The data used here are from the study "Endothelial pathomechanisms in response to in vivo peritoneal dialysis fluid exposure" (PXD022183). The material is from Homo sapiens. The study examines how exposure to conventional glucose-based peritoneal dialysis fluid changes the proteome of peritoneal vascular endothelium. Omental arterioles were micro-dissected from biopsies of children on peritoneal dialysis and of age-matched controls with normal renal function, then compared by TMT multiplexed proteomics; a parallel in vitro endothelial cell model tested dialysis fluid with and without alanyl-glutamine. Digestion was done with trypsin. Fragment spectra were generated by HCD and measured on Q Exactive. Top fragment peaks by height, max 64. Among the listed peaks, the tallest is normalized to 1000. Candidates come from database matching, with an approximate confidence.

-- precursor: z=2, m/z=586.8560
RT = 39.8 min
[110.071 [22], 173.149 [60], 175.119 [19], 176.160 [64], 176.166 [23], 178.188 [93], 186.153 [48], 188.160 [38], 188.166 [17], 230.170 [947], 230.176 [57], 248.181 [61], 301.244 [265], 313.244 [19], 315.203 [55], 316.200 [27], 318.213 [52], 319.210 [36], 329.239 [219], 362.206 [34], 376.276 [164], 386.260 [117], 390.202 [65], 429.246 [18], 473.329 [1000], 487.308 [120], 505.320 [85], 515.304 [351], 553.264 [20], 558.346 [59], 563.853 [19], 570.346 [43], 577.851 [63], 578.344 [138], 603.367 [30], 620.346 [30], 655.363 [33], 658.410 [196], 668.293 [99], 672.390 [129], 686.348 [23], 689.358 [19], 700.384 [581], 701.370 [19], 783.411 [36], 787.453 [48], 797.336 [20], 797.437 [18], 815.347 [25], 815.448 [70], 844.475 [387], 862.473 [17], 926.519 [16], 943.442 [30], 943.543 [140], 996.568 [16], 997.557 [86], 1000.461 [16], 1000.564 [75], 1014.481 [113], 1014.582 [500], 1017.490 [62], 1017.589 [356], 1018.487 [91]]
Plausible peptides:
1) (tmt)-VGEANPK(tmt): 0.95
Chemical formula: C46[13C]8H91N11[15N]2O15
Monoisotopic mass: 1171.6967 Da
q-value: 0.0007
From protein: Carbonic anhydrase 1 (CA1, P00915)
Residues: 151-157
Organism: Homo sapiens
Peak annotations:
  230.170 whole tag
  301.244 a1
  329.239 b1
  376.276 y1
  386.260 b2
  473.329 y2
  487.308 a3
  515.304 b3
  570.346 y3-NH3
  577.851 parent-H2O^2
  578.344 parent-NH3^2
  658.410 y4
  672.390 a5
  700.384 b5
  787.453 y5
  797.437 b6
  844.475 y6